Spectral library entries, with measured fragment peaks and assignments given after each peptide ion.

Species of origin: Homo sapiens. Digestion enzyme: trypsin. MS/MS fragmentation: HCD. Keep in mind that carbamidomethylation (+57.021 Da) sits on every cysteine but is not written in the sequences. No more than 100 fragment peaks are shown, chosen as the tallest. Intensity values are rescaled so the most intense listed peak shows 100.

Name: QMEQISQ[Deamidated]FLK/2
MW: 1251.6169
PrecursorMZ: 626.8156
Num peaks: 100
101.071 22 a1
102.055 57 imm E
104.053 9 imm M
104.107 2
115.022 2
120.081 31 imm F
129.066 22
129.102 27 y1-H2O
130.050 3
130.086 28 y1-NH3
136.075 11
143.118 2
147.076 11
147.113 55 y1
157.134 3
159.091 5
160.042 3
167.081 84
169.133 5
173.128 3 internal IS-CO
175.118 6
178.053 6
179.037 11
183.112 2 internal IS-H2O
183.149 2
184.073 7
185.092 5
189.088 2 internal SQ[Deamidated]-CO
195.076 6
197.129 13
199.071 7 internal SQ[Deamidated]-H2O
201.123 8 internal IS
210.025 7
212.103 3
214.154 6 internal QI-CO
215.085 31
215.139 6
216.097 5
217.082 17 internal SQ[Deamidated]
223.107 5
225.123 2
228.136 2
229.118 2
233.164 6 internal FL-CO
234.145 2
240.097 52 internal EQ-H2O
241.081 6
242.150 2 internal QI
242.186 6 y2-H2O
243.079 45 b2-NH3
243.133 5
244.166 2
258.108 41 internal EQ
260.197 27 y2
261.157 6 internal FL
308.160 11
312.153 8 internal ISQ[Deamidated]-H2O
320.097 5
325.187 5
326.170 7
330.165 3 internal ISQ[Deamidated]
338.108 8
344.126 8
346.138 2 internal SQ[Deamidated]F-H2O
363.163 7
364.150 26 internal SQ[Deamidated]F
366.103 2
370.106 6
372.122 41 b3-NH3
389.147 21 b3
389.226 2
405.177 2
407.190 3
407.265 31 y3
423.189 3
423.740 10 y7-H2O^2
440.212 3
441.143 6
449.237 7
472.184 3
477.235 7 internal ISQ[Deamidated]F
482.167 2
500.179 24 b4-NH3
518.293 7
536.309 14 y4
568.242 2
585.266 3
605.333 4 y5-H2O
613.261 9 b5-NH3
622.356 19
623.340 100 y5
645.316 3
735.445 9
736.426 40 y6
846.479 4 y7-H2O
847.457 15 y7-NH3
864.481 10 y7
887.453 3
958.482 7
975.504 3
Assignment confidence: 0.85
Lower-ranked matches: QEMQISQ[Deamidated]FLK (prob. 0.15)

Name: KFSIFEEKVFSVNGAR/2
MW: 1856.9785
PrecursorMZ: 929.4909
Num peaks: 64
110.245 9
116.431 3
120.081 19 imm F
129.102 31
136.075 7
158.092 3 y1-NH3
161.015 4
173.128 6
174.057 4
175.118 12 y1
193.779 4
197.164 5
204.384 4
220.047 4
227.210 4
231.147 12
244.164 6
249.469 4
256.144 5
258.159 8 b2-H2O
276.169 8 b2
277.117 6 internal FE
284.007 9
284.139 5
309.270 5
330.178 6 internal FSI-H2O
348.193 5 internal FSI
363.203 5 b3
365.273 6
406.157 6 internal FEE
413.252 7
417.218 20 y4
422.017 5
479.972 5
496.994 6
509.990 31
516.290 8 y5
570.255 5
595.359 7
603.319 47 y6
691.852 7 y12^2
734.384 6 b6-H2O
741.378 25
750.386 100 y7
791.912 11 y14^2
792.416 25
849.451 52 y8
865.439 7 y15^2
881.444 8 b7
921.995 7
961.513 6
977.551 63 y9
1009.524 9 b8
1090.586 20 b9-H2O
1106.590 64 y10
1107.608 34
1108.595 7 b9
1235.635 31 y11
1273.411 7
1382.697 84 y12
1384.709 9
1495.792 18 y13
1496.763 8
1582.817 19 y14
Assignment confidence: 0.99

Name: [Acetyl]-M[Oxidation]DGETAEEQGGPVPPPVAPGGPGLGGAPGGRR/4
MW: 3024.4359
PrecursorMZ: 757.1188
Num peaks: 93
120.081 1
126.055 3
129.103 6
136.077 3
147.114 1
162.059 1 a1
169.134 8
173.093 1 internal TA
173.129 3
175.120 5 y1
185.165 1
190.054 25 b1
195.113 1 internal PP
201.124 3
212.103 1 internal GGP
241.082 1 b2-CH4SO
277.119 2
283.176 3
302.101 6 internal DGE
305.080 4 b2
362.105 6 b3
385.135 3
403.146 3 internal DGET
462.273 3 internal PPPVA
475.280 1
483.186 1
491.143 4 b4
491.611 1 y17^3
491.944 5
506.263 3
506.763 4
523.884 1
523.961 22 y18^3
527.786 3
556.312 48 y19^3
559.246 1
574.183 6 b5-H2O
592.192 5 b5
603.237 2
603.330 12 y14^2
617.751 1
618.245 2
638.850 7 y15^2
645.220 9 b6-H2O
663.225 1 b6
673.362 1
685.349 1
685.681 4
688.886 1
696.706 1
732.269 1
734.336 1
736.912 21 y17^2
752.371 1
768.424 5
769.392 4
774.263 1 b7-H2O
776.924 2 y18-NH3^2
785.435 24 y18^2
786.935 1
792.274 1 b7
824.950 1
825.455 6 y19-NH3^2
833.964 100 y19^2
841.392 1
860.337 1
867.438 1
868.448 1
932.029 13 y21^2
933.512 3
942.468 1
960.530 4 y22^2
961.044 7
963.434 1
968.509 5
969.517 6
970.495 3
974.369 1
989.047 10 y23^2
989.553 15 y23^2 13C
1027.520 3
1044.558 1 y24-NH3^2
1053.073 3 y24^2
1078.555 1
1106.427 1
1107.449 1
1117.588 1 y25^2
1118.106 2
1170.488 1
1171.545 1
1182.614 3
1205.639 1 y14
1311.657 2
Assignment confidence: 0.99

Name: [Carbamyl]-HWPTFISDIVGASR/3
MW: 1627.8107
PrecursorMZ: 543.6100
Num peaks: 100
120.080 26 imm F
129.102 5
131.081 4 internal AS-CO
133.086 6
136.075 23
147.113 5
153.077 5 a1
158.092 7 y1-NH3
159.075 3 internal AS
173.128 25 internal IS-CO
175.118 22 y1
179.081 30
181.071 16 b1
183.112 4 internal IS-H2O
185.164 7 internal IV-CO
197.127 3
201.122 19 internal IS
203.066 4 internal SD
207.076 29
213.159 4 internal IV
215.138 3
229.118 3 internal DI
233.164 3
245.122 9 y2-NH3
249.158 7
262.150 5 y2
270.144 4
272.159 3
292.059 4
296.150 4
298.139 3 internal ISD-H2O
305.186 6
316.150 5 internal ISD
320.158 7
324.143 15
333.187 6 y3
336.085 3
341.180 3
347.657 3 b5-H2O^2
350.122 4
355.169 4
360.190 4
361.191 6
367.149 39 b2
372.198 3 y4-H2O
373.180 7 y4-NH3
390.207 100 y4
403.195 12
413.203 4 b6^2
421.203 3
434.223 4
472.247 6 y5-NH3
489.276 96 y5
492.294 7
493.292 10
503.269 5
505.263 10
530.210 7
547.239 12 b4-H2O
548.228 4
563.330 17
564.331 36
565.248 11 b4
602.359 26 y6
618.344 9
619.326 3
626.315 4
643.317 3
645.340 3
661.315 9 internal PTFISD
662.408 7
663.398 18
667.308 3
669.307 6
683.319 3
684.322 5 a5
689.381 8
694.305 15 b5-H2O
695.297 9
712.317 30 b5
717.385 18 y7
724.395 3
742.411 5
763.440 9
764.444 29
765.448 41
776.410 31
782.399 5
786.409 4 y8-H2O
804.417 41 y8
825.399 7 b6
847.393 6
848.413 3
877.529 6
878.531 16
889.497 9
917.504 3 y9
984.452 12
1010.427 7
1027.460 16 b8
Assignment confidence: 0.99